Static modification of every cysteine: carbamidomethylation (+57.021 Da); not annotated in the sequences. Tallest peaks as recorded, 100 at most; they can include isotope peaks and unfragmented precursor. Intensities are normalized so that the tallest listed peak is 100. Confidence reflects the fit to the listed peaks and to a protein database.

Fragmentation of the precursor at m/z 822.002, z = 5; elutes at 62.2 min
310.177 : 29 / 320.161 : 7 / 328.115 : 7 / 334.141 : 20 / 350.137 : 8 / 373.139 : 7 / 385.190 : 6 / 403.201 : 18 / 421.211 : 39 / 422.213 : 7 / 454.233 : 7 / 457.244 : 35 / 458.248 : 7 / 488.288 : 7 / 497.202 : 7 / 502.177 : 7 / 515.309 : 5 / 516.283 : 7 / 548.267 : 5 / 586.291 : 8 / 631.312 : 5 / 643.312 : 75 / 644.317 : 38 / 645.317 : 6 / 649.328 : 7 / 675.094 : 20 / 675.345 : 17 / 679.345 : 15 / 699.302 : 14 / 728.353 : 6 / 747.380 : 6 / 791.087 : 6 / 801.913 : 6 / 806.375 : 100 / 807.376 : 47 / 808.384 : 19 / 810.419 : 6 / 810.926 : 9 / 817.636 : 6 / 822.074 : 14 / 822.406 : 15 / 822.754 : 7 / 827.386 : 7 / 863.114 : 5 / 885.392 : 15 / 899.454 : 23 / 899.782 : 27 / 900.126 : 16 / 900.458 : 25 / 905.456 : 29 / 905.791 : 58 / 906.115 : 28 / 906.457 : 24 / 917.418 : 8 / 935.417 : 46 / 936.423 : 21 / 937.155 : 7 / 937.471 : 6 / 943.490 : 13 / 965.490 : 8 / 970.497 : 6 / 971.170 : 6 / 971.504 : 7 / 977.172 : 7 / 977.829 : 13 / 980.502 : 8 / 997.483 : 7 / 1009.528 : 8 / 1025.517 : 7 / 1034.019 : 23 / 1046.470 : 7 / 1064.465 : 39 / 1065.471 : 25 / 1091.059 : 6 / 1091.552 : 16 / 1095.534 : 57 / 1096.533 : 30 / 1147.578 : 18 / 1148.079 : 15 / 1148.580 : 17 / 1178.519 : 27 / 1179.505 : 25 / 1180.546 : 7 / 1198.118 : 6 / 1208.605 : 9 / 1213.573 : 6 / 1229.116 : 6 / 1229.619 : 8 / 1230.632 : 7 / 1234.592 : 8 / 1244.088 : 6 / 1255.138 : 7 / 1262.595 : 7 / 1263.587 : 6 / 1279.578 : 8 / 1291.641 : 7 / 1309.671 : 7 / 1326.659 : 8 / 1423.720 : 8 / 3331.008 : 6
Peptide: EKYIDQEELNKTKPIWTRNPDDITNEEYGEFYK (confidence 0.90)
Share of listed intensity explained: 52% | Measured neutral mass: 4104.974 Da | Order not shown by the fragments: E1-Y3, I4-D5, Q6-N10, K11-K13, P14-D22, I23-T24, Y32-K33
Explained peaks:
310.177,y2
328.115,int. PDD
334.141,int. GEF
350.137,int. EYG
373.139,int. DQE
403.201,b3-H2O
421.211,b3
422.213,b3 M+1
457.244,y3
458.248,y3 M+1
497.202,int. YGEF
502.177,int. DQEE
516.283,b4-H2O
586.291,y4
631.312,b5-H2O
643.312,y5
644.317,y5 M+1
645.317,y5 M+2
649.328,b5
801.913,b13-NH3++
806.375,y6
807.376,y6 M+1
808.384,y6 M+2
810.419,b13++
810.926,b13++ M+1
905.456,b22+++
905.791,b22+++ M+1
917.418,y7-H2O
935.417,y7
936.423,y7 M+1
1064.465,y8
1065.471,y8 M+1
1178.519,y9
1244.088,y20++
1262.595,b10
1263.587,b10 M+1
1291.641,b21-NH3++

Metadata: This one is from Homo sapiens. Experimental condition: material: cultured colon cancer cells; method: Q Exactive LC-MS/MS. Proteolysis: trypsin. Fragmentation by HCD.